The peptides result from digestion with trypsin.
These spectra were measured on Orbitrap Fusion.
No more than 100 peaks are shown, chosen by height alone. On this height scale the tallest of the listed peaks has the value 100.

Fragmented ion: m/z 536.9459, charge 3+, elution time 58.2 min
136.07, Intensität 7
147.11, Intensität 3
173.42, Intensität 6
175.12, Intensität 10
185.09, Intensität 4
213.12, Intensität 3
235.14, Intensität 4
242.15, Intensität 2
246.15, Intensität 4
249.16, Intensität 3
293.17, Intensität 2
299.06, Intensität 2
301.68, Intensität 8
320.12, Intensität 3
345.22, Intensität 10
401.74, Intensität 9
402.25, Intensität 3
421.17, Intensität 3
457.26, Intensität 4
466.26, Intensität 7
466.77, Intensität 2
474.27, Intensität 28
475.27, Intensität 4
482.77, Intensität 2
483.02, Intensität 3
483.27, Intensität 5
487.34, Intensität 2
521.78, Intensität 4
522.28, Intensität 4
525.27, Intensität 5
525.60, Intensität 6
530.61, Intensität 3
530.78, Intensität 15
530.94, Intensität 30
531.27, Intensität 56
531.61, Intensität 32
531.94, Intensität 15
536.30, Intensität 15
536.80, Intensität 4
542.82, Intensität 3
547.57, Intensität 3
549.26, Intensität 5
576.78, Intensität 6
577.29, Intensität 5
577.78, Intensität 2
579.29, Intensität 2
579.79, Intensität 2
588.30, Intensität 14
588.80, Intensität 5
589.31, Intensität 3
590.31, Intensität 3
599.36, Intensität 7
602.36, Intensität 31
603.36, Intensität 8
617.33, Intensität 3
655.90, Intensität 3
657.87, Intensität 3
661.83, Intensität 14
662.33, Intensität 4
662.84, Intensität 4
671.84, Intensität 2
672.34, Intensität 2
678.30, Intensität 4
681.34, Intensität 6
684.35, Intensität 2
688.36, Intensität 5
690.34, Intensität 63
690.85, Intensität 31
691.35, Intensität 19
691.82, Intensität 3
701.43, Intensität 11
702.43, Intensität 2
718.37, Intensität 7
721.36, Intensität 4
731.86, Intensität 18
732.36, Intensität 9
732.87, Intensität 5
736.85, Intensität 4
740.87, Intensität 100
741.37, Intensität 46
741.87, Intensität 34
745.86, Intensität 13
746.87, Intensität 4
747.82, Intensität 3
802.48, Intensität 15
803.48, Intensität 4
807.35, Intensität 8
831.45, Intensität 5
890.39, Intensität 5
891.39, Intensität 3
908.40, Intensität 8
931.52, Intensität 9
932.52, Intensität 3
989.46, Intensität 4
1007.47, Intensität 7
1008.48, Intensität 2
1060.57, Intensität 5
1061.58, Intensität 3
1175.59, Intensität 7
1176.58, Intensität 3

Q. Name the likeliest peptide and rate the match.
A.
#1 KTGFDEETVKEVAR	very strong, 99%

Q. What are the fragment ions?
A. 175.12 [y1] | 213.12 [b2-NH3] | 246.15 [y2] | 293.17 [y5-NH3²⁺] | 301.68 [y5²⁺] | 320.12 [int(GFD)] | 345.22 [y3] | 401.74 [y7²⁺] | 402.25 [y7²⁺ 13C] | 421.17 [int(TGFD)] | 457.26 [y8-H2O²⁺] | 466.26 [y8²⁺] | 466.77 [y8²⁺ 13C] | 474.27 [y4] | 475.27 [y4 13C] | 521.78 [y9-H2O²⁺] | 522.28 [y9-NH3²⁺] | 530.78 [y9²⁺] | 530.94 [parent-H2O³⁺] | 531.27 [parent-NH3³⁺] | 531.61 [parent-NH3³⁺ 13C] | 531.94 [parent-NH3³⁺ 13C2] | 549.26 [b5] | 579.29 [y10-H2O²⁺] | 579.79 [y10-NH3²⁺] | 588.30 [y10²⁺] | 588.80 [y10²⁺ 13C] | 589.31 [y10²⁺ 13C2] | 602.36 [y5] | 603.36 [y5 13C] | 661.83 [y11²⁺] | 662.33 [y11²⁺ 13C] | 678.30 [b6] | 681.34 [y12-H2O²⁺] | 690.34 [y12²⁺] | 690.85 [y12²⁺ 13C] | 691.35 [y12²⁺ 13C2] | 701.43 [y6] | 702.43 [y6 13C] | 731.86 [y13-H2O²⁺] | 732.36 [y13-H2O²⁺ 13C] | 732.87 [y13-H2O²⁺ 13C2] | 740.87 [y13²⁺] | 741.37 [y13²⁺ 13C] | 741.87 [y13²⁺ 13C2] | 802.48 [y7] | 803.48 [y7 13C] | 807.35 [b7] | 890.39 [b8-H2O] | 891.39 [b8-H2O 13C] | 908.40 [b8] | 931.52 [y8] | 932.52 [y8 13C] | 989.46 [b9-H2O] | 1007.47 [b9] | 1008.48 [b9 13C] | 1060.57 [y9] | 1061.58 [y9 13C] | 1175.59 [y10] | 1176.58 [y10 13C]